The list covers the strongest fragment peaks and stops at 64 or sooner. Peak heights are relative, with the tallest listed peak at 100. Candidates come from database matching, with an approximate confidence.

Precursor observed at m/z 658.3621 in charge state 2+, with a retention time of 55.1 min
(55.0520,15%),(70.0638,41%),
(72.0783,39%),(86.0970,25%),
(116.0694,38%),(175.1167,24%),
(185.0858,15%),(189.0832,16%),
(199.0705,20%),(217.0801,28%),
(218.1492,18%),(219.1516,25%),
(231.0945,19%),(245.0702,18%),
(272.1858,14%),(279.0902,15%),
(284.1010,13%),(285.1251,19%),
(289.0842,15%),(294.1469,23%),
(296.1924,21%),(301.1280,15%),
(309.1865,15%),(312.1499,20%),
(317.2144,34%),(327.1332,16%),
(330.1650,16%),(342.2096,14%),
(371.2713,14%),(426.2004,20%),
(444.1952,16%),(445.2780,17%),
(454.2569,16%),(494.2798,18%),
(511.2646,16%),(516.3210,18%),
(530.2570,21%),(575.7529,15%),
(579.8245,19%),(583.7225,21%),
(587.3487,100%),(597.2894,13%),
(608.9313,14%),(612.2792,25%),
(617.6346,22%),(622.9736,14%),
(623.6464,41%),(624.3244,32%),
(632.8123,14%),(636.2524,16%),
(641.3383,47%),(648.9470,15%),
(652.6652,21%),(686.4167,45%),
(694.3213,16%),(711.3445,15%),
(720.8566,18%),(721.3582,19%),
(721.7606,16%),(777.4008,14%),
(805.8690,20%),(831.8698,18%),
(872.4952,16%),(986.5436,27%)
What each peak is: 587.3487 y7, 686.4167 y8, 72.0783 imm. V, 317.2144 y3, 986.5436 y10, 612.2792 b5-H2O, 312.1499 b3-H2O, 426.2004 b4-H2O, 231.0945 b2, 218.1492 y2, 516.3210 y6, 445.2780 y5, 872.4952 y9, 330.1650 b3, 711.3445 b6-H2O
Ranking:
#1 ETVNWVAAGAVAK | 0.90
Modified residues: none
Calculated monoisotopic mass: 1314.6932 Da
Precursor error: +12.5 ppm
Matched intensity: 31%
From protein: Chorismate synthase (aroC, I3R4C2)
Organism: Haloferax mediterranei
Precursor neutral mass: 1314.710 Da
Order not fixed by the main ion series: E1-T2, G9-A10, A12-K13

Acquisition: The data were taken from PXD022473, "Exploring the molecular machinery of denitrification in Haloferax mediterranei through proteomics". The biological source of the sample is Haloferax mediterranei ATCC 33500. The sample: strain: R-4 (ATCC 33500); material: membrane fraction (detergent micelles); genotype: wild type; treatment: anaerobic with 50 mM nitrate (denitrifying); time: 6 days anaerobic incubation; medium: 20% salt water with 0.5% yeast extract; extract: Triton X-100 solubilised membrane proteins; method: reversed-phase peptide LC, positive ESI QTOF, Auto MS/MS. Protease for the digest: trypsin. Fragmentation used: CID.